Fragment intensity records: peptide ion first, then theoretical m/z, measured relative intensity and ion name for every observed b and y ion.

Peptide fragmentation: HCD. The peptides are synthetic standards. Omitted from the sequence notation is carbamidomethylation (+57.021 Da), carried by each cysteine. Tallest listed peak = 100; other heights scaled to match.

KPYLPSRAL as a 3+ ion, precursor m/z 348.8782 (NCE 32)
132.1019,4.7 "y1"
203.1390,1.8 "y2"
226.1550,26.1 "b2"
272.1661,17.6 "y5(2+)"
359.2401,7.1 "y3"
389.2183,77.2 "b3"
446.2722,65.7 "y4"
457.2664,3.7 "b8(2+)"
502.3024,21.0 "b4"
543.3250,100.0 "y5"

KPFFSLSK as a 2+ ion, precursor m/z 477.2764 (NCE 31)
147.1128,20.4 "y1"
226.1550,10.1 "b2"
234.1448,17.5 "y2"
347.2289,3.8 "y3"
373.2234,3.2 "b3"
404.2236,1.7 "b7(2+)"
413.2289,43.3 "y7(2+)"
434.2609,11.1 "y4"
520.2918,2.8 "b4"
581.3293,19.2 "y5"
607.3239,4.9 "b5"
720.4079,10.3 "b6"
728.3978,27.9 "y6"
807.4399,14.1 "b7"
825.4505,100.0 "y7"

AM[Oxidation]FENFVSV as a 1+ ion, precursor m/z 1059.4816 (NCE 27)
219.0798,15.3 "b2"
304.1867,3.1 "y3"
366.1482,14.9 "b3"
495.1908,22.3 "b4"
565.2980,4.4 "y5"
609.2337,22.6 "b5"
756.3021,100.0 "b6"
841.4091,5.6 "y7"
855.3705,63.4 "b7"
942.4026,18.3 "b8"

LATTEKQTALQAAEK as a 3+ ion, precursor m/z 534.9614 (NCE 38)
147.1128,73.7 "y1"
185.1284,100.0 "b2"
276.1554,42.5 "y2"
286.1761,11.8 "b3"
347.1925,65.3 "y3"
418.2296,90.2 "y4"
544.3090,27.7 "y10(2+)"
546.2882,56.4 "y5"
608.8303,6.9 "y11(2+)"
659.3723,92.7 "y6"
709.8779,33.7 "y13(2+)"
730.4094,46.1 "y7"
745.3965,26.0 "y14(2+)"
772.4199,7.6 "b7"
831.4570,69.3 "y8"
873.4677,10.9 "b8"
944.5048,12.5 "b9"
959.5156,45.9 "y9"
1087.6106,18.0 "y10"
1216.6532,6.9 "y11"

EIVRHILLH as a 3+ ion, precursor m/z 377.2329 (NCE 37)
156.0768,100.0 "y1"
243.1339,1.2 "b2"
269.1608,16.0 "y2"
316.6976,1.9 "y5(2+)"
382.2449,5.4 "y3"
394.7481,0.8 "y6(2+)"
444.2823,1.6 "y7(2+)"
495.3289,1.9 "y4"
498.3035,4.9 "b4"
632.3879,1.3 "y5"
635.3624,4.1 "b5"
748.4464,0.9 "b6"

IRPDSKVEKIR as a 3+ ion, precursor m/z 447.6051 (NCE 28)
175.1190,7.8 "y1"
208.6526,0.4 "y3(2+)"
270.1924,9.6 "b2"
273.1739,2.1 "y4(2+)"
285.1557,0.3 "b5(2+)"
288.2030,6.2 "y2"
322.7081,24.2 "y5(2+)"
349.2032,9.4 "b6(2+)"
386.7556,5.0 "y6(2+)"
398.7374,21.5 "b7(2+)"
416.2980,20.8 "y3"
430.2716,100.0 "y7(2+)"
463.2587,6.4 "b8(2+)"
482.2722,70.8 "b4"
487.7851,0.4 "y8(2+)"
527.3062,5.4 "b9(2+)"
536.3115,12.0 "y9(2+)"
545.3406,48.6 "y4"
569.3042,12.7 "b5"
583.8482,2.7 "b10(2+)"
614.3621,5.1 "y10(2+)"
644.4090,28.0 "y5"
697.3992,17.8 "b6"
772.5040,0.5 "y6"
796.4676,0.9 "b7"
859.5359,0.2 "y7"
925.5101,0.7 "b8"